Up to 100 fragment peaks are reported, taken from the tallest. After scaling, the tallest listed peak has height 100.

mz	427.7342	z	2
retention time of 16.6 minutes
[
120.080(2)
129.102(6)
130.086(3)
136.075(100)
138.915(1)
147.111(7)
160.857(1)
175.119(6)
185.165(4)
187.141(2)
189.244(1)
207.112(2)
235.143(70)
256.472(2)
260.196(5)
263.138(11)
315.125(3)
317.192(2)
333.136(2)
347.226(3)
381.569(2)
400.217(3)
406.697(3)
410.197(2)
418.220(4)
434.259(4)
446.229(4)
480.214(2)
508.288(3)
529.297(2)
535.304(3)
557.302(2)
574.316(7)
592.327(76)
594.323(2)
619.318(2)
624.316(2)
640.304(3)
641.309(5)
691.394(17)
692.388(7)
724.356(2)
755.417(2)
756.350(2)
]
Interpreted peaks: 136.08 [immonium Y], 592.33 [y6], 235.14 [a2], 691.39 [y7], 263.14 [b2], 147.11 [y1], 574.32 [y6-H2O], 129.10 [y1-H2O], 260.20 [y2], 434.26 [y4], 130.09 [y1-NH3], 535.30 [y5], 347.23 [y3], 333.14 [internal-GTSS]
Best hit: YVGTSSLK [0.99]
Monoisotopic mass: 853.4545 Da | Error: -0.8 ppm | Matched intensity: 80% | From protein: GATA-type domain-containing protein (lin-66, O62020) | Position in protein: 249-256 | Measured neutral mass: 853.454 Da | Order taken from the database: none

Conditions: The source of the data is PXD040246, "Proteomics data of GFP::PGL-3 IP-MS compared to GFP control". Sample species: Caenorhabditis elegans. The sample: material: embryos; treatment: heat stress (26 °C); extract: GFP-Trap immunoprecipitation. The enzyme used for digestion was trypsin. Instrument used: Orbitrap Exploris 480. Fragmentation used: HCD.